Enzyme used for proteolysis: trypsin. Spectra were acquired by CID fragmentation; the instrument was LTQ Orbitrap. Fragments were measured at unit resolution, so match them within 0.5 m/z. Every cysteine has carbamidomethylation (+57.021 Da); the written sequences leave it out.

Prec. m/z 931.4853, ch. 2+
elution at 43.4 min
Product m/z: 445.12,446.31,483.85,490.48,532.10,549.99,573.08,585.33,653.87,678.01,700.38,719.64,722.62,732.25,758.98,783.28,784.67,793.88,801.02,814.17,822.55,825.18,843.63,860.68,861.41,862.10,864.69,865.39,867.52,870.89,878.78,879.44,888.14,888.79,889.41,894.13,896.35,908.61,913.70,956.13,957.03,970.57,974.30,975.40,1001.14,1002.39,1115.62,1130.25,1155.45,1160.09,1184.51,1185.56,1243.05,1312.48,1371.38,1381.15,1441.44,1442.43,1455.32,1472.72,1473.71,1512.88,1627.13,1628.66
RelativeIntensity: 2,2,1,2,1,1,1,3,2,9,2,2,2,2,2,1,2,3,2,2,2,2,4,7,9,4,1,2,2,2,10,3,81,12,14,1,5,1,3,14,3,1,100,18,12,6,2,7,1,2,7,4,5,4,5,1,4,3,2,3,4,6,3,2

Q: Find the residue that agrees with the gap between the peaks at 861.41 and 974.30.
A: gap=112.89; residue=leucine or isoleucine (L/I); residue mass=113.08

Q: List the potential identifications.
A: EFLTKIELPIQEADES - high

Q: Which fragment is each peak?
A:
  549.99 y(5)
  678.01 y(6)
  732.25 b(6)
  861.41 b(7)
  878.78 b(15)++
  888.14 y(8)
  956.13 b(8)-H2O
  957.03 b(8)-H2O iso1
  974.30 b(8)
  975.40 b(8) iso1
  1001.14 y(9)
  1130.25 y(10)
  1184.51 b(10)
  1185.56 b(10) iso1
  1312.48 b(11)
  1371.38 y(12)
  1441.44 b(12)
  1442.43 b(12) iso1

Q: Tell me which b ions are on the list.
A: b6, b7, b8, b10, b11, b12 and b15.

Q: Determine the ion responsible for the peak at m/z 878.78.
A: At m/z 878.78 the ion is b(15)++, which denotes the first 15 residues (EFLTKIELPIQEADE), charge 2+.

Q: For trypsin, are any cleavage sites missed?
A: Missed after K5; count 1.

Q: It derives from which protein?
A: Effector-binding domain-containing protein (C8U37_10620, A0A2T5IM37), residues 143 to 158.